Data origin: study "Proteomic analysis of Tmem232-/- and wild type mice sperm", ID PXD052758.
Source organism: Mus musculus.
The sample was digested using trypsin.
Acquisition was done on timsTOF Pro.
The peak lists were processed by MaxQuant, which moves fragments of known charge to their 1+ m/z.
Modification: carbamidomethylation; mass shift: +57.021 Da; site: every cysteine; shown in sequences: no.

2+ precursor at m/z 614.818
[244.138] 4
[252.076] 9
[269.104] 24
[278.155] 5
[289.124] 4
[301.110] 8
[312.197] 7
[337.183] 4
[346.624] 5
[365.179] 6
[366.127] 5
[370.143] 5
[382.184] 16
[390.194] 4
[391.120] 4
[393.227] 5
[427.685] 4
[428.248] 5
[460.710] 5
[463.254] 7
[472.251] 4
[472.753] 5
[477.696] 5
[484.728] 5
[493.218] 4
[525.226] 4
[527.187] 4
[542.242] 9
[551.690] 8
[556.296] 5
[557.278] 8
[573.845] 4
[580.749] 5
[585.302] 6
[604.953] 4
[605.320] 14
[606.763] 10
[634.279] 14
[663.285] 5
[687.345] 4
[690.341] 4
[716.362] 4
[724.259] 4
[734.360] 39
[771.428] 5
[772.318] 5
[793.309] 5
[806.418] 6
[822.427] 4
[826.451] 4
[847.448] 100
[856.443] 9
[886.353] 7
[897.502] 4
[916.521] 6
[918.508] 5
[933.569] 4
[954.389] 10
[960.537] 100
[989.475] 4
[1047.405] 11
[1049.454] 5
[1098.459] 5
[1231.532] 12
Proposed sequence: MHLLEETTVR
Confidence in the match: 0.90
PTMs: none; Formula: C52H89N15O17S; Intensity explained: 49%; Bonds covered: 4 of 9; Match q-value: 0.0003; Precursor neutral mass: 1227.621 Da
Peak labels:
mz,ion
847.448,y7
960.537,y8
734.360,y6
269.104,b2
382.184,b3
605.320,y5
472.753,y8-NH3^2 iso1
472.251,y8-NH3^2
716.362,y6-H2O